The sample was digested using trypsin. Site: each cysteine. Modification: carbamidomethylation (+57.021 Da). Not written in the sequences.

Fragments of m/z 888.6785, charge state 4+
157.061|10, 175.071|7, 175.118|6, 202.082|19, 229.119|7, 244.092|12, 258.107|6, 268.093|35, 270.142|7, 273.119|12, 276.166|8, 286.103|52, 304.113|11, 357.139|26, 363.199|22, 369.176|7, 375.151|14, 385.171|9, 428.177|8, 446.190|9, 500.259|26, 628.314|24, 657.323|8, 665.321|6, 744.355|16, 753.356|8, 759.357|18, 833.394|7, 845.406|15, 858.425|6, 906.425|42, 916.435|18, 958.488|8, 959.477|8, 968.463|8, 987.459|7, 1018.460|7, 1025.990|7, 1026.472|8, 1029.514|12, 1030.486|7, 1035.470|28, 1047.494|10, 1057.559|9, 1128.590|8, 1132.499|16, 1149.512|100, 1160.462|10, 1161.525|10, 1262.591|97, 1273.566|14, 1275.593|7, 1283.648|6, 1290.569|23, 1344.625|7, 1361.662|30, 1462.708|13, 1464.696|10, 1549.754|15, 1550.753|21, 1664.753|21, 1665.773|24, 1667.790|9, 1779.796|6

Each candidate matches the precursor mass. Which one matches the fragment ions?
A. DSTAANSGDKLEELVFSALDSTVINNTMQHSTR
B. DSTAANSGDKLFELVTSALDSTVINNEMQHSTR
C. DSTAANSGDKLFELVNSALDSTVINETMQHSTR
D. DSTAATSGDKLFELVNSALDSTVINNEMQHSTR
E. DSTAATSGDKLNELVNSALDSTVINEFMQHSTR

The answer is E, DSTAATSGDKLNELVNSALDSTVINEFMQHSTR.

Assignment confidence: firm
Interpreted peaks: 175.071 -> a2, 175.118 -> y1, 202.082 -> NS internal, 229.119 -> LD internal, 244.092 -> NE internal, 273.119 -> NSA internal, 276.166 -> y2, 286.103 -> b3-H2O, 304.113 -> b3, 357.139 -> b4-H2O, 363.199 -> y3, 375.151 -> b4, 428.177 -> b5-H2O, 446.190 -> b5, 500.259 -> y4, 628.314 -> y5, 759.357 -> y6, 906.425 -> y7, 916.435 -> y16-NH3 2+, 968.463 -> y17 2+, 1035.470 -> y8, 1047.494 -> b11, 1149.512 -> y9, 1161.525 -> b12, 1262.591 -> y10, 1273.566 -> b13-NH3, 1290.569 -> b13, 1344.625 -> y11-NH3, 1361.662 -> y11, 1462.708 -> y12, 1549.754 -> y13, 1550.753 -> y13 isotope, 1664.753 -> y14